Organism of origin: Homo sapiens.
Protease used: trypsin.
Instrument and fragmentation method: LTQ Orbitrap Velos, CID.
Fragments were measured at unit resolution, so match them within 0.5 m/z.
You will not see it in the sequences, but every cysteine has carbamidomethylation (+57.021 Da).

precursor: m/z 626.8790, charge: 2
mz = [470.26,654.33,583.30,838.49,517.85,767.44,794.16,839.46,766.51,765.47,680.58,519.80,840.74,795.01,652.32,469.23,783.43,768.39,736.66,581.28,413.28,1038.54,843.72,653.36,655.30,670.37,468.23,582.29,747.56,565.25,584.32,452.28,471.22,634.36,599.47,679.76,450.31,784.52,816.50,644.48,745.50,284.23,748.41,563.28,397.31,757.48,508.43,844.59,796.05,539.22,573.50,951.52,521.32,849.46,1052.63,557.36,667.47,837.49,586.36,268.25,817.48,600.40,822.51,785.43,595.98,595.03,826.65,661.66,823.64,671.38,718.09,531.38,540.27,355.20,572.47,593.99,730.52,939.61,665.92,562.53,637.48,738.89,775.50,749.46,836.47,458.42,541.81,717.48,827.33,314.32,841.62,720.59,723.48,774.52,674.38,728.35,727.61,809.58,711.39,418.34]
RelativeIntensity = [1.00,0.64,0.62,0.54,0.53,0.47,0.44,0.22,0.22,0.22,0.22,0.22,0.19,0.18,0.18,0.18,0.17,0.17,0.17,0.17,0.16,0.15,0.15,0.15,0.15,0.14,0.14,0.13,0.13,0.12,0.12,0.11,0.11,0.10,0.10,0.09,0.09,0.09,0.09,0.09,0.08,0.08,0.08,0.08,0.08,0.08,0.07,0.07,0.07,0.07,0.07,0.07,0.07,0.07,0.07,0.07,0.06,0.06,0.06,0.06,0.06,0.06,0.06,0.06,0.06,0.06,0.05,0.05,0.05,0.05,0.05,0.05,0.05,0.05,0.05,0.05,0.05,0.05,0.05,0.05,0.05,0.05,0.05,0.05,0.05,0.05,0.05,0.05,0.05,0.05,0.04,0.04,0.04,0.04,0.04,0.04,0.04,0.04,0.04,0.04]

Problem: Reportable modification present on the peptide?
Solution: Yes. Present: a heavy SILAC label on R12.

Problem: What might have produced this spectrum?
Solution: LSTIALALGVER[Label:13C(6)15N(4)]
How sure: confident

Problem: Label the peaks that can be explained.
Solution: 284.23 (b3-H2O) | 397.31 (b4-H2O) | 413.28 (y3) | 468.23 (b5-H2O) | 470.26 (y4) | 471.22 (y4 13C) | 517.85 (y10-H2O++) | 581.28 (b6-H2O) | 583.30 (y5) | 584.32 (y5 13C) | 599.47 (b6) | 652.32 (b7-H2O) | 654.33 (y6) | 655.30 (y6 13C) | 670.37 (b7) | 671.38 (b7 13C) | 765.47 (b8-H2O) | 767.44 (y7) | 768.39 (y7 13C) | 783.43 (b8) | 784.52 (b8 13C) | 822.51 (b9-H2O) | 838.49 (y8) | 839.46 (y8 13C) | 939.61 (b10) | 951.52 (y9) | 1052.63 (y10)

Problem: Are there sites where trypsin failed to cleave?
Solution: No missed sites.

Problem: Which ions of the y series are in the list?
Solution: y3, y4, y5, y6, y7, y8, y9 and y10.

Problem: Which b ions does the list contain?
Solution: b6, b7, b8 and b10.

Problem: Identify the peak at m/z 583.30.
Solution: The peak at m/z 583.30 belongs to y5, i.e. the last 5 residues (LGVER), charge 1+.